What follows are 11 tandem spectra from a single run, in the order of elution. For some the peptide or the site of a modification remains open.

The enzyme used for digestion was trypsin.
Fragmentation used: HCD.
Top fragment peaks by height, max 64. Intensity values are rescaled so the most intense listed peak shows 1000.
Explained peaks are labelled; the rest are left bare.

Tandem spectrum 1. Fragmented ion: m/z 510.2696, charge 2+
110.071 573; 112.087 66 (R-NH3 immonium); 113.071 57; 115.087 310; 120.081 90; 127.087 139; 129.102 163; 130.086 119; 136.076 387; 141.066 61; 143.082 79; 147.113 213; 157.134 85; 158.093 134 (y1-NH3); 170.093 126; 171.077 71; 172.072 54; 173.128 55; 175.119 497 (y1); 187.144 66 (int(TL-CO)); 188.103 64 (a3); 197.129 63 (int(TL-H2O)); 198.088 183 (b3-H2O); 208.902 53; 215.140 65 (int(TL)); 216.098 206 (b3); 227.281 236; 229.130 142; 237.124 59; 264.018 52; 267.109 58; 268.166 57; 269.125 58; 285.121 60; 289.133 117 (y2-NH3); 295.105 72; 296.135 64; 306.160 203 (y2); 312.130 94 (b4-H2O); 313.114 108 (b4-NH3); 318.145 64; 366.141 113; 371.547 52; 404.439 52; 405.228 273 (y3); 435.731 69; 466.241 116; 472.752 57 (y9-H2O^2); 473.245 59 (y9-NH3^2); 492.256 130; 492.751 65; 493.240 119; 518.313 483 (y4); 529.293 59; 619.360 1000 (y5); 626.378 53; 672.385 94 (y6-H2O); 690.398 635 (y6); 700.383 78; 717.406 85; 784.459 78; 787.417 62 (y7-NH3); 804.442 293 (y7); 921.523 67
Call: GGTNATLVMR (0.99)
PTMs: none
Matched intensity: 51%
Neutral mass: 1018.525 Da

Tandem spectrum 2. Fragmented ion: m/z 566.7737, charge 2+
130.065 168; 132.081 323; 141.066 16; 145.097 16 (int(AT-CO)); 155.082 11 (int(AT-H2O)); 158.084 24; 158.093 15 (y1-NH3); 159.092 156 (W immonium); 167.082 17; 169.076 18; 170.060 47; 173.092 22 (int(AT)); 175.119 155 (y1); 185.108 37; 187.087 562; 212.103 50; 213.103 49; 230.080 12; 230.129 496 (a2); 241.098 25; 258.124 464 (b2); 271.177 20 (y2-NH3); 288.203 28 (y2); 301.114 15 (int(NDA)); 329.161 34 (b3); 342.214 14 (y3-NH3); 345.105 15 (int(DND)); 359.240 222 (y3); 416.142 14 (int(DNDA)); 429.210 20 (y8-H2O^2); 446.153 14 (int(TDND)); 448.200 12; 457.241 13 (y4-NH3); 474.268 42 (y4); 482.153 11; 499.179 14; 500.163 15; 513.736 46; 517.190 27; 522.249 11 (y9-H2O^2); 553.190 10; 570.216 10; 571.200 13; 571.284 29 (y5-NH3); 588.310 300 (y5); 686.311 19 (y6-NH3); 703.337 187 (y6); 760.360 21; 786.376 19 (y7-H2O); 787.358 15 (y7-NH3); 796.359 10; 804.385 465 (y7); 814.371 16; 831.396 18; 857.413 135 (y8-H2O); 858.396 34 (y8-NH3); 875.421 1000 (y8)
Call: AWATDNDALR (0.99)
PTMs: none
Matched intensity: 72%
Neutral mass: 1131.533 Da

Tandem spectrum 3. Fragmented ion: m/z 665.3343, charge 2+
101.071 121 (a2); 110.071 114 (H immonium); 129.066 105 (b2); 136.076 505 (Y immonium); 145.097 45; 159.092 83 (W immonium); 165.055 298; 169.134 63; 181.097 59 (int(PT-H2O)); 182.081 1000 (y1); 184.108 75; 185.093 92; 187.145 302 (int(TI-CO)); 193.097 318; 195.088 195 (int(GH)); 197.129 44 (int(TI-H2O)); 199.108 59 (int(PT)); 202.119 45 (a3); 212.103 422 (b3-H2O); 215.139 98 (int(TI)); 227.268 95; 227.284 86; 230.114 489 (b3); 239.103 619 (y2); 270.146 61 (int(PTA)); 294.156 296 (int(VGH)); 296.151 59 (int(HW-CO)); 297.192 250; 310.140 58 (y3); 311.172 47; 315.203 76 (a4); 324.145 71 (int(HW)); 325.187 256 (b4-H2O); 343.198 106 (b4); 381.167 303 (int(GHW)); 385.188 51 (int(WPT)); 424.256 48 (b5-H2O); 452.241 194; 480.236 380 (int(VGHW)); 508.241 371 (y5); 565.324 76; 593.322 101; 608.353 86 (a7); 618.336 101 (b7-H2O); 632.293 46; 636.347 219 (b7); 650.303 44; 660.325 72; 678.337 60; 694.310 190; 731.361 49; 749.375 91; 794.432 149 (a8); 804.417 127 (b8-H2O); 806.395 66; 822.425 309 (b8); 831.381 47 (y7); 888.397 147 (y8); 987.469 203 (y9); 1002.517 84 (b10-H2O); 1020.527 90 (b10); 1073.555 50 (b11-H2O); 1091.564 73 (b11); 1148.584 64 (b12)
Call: GATIVGHWPTAGY (0.99)
PTMs: none
Matched intensity: 78%
Neutral mass: 1328.654 Da

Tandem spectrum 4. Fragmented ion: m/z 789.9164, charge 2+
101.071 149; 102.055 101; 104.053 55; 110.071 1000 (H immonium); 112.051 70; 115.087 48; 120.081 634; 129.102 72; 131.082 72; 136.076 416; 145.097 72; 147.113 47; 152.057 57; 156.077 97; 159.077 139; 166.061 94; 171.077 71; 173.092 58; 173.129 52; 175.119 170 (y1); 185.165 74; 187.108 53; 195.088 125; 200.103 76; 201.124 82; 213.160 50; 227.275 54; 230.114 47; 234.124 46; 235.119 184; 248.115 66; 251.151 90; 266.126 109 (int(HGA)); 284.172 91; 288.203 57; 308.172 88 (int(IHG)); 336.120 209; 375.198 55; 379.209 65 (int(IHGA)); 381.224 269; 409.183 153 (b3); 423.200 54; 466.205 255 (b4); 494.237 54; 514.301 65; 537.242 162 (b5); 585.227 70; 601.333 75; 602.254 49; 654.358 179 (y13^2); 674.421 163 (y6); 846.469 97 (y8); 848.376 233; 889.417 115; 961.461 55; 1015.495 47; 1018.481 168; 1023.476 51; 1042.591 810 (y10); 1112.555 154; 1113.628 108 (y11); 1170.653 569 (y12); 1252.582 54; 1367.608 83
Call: (carb)-DIHGAPVGDTLTLAR (0.75) / other (0.25)
Neutral mass: 1577.818 Da

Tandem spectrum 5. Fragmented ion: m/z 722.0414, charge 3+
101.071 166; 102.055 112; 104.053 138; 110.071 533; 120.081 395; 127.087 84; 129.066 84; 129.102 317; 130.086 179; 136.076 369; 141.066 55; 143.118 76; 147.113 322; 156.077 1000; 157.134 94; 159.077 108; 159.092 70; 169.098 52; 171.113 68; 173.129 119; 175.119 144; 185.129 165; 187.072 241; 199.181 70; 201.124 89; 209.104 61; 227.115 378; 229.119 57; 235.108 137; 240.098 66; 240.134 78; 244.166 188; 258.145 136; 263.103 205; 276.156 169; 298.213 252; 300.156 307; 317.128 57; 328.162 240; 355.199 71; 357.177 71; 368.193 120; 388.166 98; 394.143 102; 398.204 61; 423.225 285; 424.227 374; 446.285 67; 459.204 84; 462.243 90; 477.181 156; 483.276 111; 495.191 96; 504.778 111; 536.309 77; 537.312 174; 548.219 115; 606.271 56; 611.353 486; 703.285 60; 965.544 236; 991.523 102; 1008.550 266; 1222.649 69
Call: no peptide assigned
Neutral mass: 2163.102 Da

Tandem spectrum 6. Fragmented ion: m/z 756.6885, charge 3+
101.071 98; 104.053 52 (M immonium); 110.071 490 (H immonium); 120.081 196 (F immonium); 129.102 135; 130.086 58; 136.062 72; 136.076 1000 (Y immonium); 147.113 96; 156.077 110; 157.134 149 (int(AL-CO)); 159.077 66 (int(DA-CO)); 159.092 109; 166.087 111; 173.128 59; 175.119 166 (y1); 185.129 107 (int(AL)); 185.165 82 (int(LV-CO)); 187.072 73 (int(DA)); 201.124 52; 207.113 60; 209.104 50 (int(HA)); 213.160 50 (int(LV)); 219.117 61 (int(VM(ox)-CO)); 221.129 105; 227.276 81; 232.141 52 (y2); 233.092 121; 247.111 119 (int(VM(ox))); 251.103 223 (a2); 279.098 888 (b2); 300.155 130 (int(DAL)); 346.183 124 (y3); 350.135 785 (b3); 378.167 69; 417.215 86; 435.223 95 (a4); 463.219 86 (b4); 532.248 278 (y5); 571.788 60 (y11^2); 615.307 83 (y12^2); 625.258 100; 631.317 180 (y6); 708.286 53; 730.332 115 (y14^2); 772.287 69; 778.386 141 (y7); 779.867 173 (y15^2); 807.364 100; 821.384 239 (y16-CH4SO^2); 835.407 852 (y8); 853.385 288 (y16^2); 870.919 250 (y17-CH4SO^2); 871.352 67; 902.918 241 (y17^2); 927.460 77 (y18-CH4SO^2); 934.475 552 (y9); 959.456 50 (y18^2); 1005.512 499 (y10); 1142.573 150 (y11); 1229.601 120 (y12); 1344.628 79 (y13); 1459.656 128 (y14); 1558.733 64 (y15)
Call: YDALVM(ox)VDDSHAVGFVGENGR selected as M+1 (0.99)
PTMs: oxidation on M6
Matched intensity: 84%
Neutral mass: 2267.044 Da (M+1 peak)

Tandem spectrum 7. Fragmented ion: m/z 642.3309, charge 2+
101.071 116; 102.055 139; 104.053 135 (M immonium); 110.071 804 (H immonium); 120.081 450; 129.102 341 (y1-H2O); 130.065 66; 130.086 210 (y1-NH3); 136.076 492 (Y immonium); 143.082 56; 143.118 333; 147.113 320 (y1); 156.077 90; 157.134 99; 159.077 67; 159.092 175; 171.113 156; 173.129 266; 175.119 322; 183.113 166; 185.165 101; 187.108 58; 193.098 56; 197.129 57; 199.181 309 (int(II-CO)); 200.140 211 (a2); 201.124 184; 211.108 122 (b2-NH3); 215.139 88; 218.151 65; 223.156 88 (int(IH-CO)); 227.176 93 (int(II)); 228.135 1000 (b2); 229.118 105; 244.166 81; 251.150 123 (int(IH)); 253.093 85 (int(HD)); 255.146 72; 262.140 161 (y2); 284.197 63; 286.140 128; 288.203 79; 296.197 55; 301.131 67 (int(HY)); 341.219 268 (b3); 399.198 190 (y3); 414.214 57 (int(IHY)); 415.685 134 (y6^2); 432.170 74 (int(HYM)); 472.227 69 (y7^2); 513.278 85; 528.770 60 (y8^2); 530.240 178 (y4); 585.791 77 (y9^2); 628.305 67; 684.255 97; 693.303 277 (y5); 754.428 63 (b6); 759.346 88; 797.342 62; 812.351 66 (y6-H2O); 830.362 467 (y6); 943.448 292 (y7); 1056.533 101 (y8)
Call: LNIIHYMHDK (0.75) / LNLIHYMHDK (0.20)
Neutral mass: 1282.647 Da

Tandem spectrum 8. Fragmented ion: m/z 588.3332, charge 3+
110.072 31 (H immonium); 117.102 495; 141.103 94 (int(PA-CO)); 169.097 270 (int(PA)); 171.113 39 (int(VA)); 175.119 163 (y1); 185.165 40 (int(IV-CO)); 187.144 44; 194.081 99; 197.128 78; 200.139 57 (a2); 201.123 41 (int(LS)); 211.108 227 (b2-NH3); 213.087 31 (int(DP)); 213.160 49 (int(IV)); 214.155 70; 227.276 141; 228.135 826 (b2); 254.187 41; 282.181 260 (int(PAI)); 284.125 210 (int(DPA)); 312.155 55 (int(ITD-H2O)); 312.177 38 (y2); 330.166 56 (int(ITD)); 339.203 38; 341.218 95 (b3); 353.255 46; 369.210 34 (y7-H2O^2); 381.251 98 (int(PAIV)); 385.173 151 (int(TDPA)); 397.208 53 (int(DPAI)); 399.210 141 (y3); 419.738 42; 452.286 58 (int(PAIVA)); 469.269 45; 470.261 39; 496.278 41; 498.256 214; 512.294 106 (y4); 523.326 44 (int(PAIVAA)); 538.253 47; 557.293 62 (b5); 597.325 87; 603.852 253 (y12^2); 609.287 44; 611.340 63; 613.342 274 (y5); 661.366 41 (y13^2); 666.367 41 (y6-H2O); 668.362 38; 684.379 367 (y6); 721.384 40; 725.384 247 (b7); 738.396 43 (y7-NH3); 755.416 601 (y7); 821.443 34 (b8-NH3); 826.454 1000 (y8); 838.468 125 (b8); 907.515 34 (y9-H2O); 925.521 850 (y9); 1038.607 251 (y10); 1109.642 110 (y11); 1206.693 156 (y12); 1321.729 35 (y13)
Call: VQITDPAIVAAATLSHR (0.99)
PTMs: none
Matched intensity: 82%
Neutral mass: 1761.978 Da

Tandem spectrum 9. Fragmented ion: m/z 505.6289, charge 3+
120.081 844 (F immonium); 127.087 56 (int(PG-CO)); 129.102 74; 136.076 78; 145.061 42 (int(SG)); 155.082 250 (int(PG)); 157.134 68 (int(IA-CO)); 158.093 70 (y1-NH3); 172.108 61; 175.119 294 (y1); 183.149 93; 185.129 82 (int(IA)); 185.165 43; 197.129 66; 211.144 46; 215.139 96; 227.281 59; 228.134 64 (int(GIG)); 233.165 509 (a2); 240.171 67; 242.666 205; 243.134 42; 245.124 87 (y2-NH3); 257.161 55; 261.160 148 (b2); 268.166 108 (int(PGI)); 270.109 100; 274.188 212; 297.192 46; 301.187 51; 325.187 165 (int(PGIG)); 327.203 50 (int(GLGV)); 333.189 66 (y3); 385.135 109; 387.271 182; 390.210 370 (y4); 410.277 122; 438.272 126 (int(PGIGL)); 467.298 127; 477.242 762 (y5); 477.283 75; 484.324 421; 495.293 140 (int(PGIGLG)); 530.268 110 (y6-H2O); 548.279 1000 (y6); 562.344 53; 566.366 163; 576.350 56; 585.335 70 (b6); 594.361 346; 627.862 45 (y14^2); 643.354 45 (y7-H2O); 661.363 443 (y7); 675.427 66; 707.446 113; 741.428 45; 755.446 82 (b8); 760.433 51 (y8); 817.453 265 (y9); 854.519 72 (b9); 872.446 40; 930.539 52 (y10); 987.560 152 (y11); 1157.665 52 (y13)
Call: IFPGIGLGVIASGASR (0.99)
PTMs: none
Matched intensity: 67%
Neutral mass: 1513.865 Da

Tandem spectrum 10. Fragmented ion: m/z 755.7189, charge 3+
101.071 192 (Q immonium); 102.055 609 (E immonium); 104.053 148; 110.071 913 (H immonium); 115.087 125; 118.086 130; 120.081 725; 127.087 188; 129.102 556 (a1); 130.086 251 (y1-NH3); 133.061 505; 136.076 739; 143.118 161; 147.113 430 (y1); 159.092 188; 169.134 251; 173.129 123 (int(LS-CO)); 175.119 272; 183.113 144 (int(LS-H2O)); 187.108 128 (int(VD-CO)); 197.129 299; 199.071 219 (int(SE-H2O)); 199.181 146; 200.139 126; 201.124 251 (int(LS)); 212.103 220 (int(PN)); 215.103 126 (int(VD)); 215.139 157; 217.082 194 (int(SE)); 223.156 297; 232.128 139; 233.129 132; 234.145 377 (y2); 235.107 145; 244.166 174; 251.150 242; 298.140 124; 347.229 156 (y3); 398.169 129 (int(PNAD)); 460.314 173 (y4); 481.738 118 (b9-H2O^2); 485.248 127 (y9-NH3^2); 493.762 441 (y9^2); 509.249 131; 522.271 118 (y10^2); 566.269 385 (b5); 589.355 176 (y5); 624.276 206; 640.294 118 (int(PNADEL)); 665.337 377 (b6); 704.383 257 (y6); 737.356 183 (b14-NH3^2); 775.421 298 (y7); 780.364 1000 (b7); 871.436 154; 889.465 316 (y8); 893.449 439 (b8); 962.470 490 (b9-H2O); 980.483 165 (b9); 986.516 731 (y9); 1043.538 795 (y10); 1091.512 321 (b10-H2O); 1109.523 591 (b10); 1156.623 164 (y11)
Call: (carb)-ISHGQVDLSELGPNADELLSK (0.40) / other (0.60)
Neutral mass: 2264.135 Da

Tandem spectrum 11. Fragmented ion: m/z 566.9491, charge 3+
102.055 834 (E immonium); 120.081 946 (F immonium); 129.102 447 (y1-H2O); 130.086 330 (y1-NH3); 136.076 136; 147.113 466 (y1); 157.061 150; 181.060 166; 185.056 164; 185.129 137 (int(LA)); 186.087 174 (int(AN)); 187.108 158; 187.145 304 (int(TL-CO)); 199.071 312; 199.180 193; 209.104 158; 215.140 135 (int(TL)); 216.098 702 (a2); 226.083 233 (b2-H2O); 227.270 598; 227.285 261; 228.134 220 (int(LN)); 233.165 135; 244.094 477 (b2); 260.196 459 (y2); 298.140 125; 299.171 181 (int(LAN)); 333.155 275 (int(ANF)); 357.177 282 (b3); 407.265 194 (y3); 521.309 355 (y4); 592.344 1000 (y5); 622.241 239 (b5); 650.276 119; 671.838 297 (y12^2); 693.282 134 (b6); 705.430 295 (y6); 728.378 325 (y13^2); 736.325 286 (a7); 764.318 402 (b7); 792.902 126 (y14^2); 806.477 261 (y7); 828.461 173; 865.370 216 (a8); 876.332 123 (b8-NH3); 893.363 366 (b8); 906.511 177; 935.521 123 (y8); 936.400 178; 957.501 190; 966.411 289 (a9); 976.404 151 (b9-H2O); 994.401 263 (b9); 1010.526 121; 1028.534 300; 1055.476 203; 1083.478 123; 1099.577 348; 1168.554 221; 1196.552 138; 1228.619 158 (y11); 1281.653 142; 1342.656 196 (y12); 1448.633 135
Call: NELNEAAETLANFLK with a sodium ion in place of a proton (+21.982 Da) (unlocalised) (0.90)
Neutral mass: 1697.825 Da